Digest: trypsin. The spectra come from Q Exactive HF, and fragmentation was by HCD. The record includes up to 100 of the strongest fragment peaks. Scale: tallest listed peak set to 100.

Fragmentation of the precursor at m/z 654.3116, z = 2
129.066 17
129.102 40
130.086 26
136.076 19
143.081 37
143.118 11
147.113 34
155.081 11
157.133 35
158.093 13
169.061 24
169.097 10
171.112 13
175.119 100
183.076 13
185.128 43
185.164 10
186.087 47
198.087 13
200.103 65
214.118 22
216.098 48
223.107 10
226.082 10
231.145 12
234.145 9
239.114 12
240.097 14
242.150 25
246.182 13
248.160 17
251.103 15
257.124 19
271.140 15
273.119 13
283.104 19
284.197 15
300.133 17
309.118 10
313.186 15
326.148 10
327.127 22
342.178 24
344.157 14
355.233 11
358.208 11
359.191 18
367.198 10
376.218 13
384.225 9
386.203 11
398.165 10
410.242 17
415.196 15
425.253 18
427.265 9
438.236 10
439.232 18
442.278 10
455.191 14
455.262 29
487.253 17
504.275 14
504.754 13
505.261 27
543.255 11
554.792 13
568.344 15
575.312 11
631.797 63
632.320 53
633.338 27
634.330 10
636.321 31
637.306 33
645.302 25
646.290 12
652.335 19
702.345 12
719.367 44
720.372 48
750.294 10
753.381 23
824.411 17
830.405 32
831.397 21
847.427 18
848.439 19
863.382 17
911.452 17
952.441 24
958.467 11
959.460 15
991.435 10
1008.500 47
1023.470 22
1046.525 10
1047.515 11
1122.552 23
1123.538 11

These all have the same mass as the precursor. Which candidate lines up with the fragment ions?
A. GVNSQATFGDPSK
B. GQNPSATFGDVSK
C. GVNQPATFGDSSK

(B)
Matched b and y ions stand at 3 for A, 12 for B and 3 for C.

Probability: 90%
Annotation: 129.102 is y(1)-H2O, 130.086 is y(1)-NH3, 147.113 is y(1), 158.093 is a(2), 169.061 is b(2)-NH3, 186.087 is b(2), 234.145 is y(2), 283.104 is b(3)-NH3, 300.133 is b(3), 487.253 is y(5)-H2O, 504.754 is y(10) 2+, 505.261 is y(5), 634.330 is y(6)-H2O, 645.302 is precursor-H2O 2+, 652.335 is y(6), 753.381 is y(7), 824.411 is y(8), 911.452 is y(9), 1008.500 is y(10), 1122.552 is y(11)